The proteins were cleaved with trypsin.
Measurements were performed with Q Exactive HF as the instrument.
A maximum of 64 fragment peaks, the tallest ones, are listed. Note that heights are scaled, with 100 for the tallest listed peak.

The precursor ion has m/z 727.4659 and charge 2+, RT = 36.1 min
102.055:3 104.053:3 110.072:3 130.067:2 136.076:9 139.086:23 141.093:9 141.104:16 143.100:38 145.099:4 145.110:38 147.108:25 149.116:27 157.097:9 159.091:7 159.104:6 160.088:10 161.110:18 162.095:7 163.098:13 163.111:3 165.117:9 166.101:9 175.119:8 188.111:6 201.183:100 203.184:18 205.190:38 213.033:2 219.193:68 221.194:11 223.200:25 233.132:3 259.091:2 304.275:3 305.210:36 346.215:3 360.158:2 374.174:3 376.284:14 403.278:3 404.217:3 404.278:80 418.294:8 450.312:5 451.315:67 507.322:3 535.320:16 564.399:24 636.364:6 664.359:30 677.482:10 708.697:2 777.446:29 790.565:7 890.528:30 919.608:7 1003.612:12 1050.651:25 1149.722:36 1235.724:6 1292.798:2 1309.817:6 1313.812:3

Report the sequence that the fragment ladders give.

The precursor is at m/z 727.4659, its charge is 2+, and its neutral mass is 1452.917 Da.

Starting from water plus a proton (19.018), the y series reads from the C-terminus:
y1 451.315: +432.297 = K(+304.21)
y2 564.399: +113.084 = L/I
y3 677.482: +113.083 = L/I
y4 790.565: +113.083 = L/I
y5 919.608: +129.043 = E
y6 1050.651: +131.043 = M
The whole peptide (MH+) lies 403.27 above the last y ion, matching V with the terminal +304.21

Beginning at a proton (1.007), read the b ions from the N-terminus:
b1 404.278: +403.271 = V with the terminal +304.21
b2 535.320: +131.042 = M
b3 664.359: +129.039 = E
b4 777.446: +113.087 = L/I
b5 890.528: +113.082 = L/I
b6 1003.612: +113.084 = L/I
Taking water and the last b ion from MH+ leaves 432.30 = K(+304.21)

Peptide: [iTRAQ8plex]-VMELLLK[iTRAQ8plex] | calculated mass: 1452.920 Da. The steps do not tell L from I, so the letters chosen there are not shown by the ladders.

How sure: confident, 99%
Peaks accounted for:
| m/z | ion |
|---|---|
| 102.055 | immonium E |
| 104.053 | immonium M |
| 305.210 | whole tag |
| 374.174 | internal MEL |
| 376.284 | a1 |
| 404.278 | b1 |
| 451.315 | y1 |
| 507.322 | a2 |
| 535.320 | b2 |
| 564.399 | y2 |
| 636.364 | a3 |
| 664.359 | b3 |
| 677.482 | y3 |
| 777.446 | b4 |
| 790.565 | y4 |
| 890.528 | b5 |
| 919.608 | y5 |
| 1003.612 | b6 |
| 1050.651 | y6 |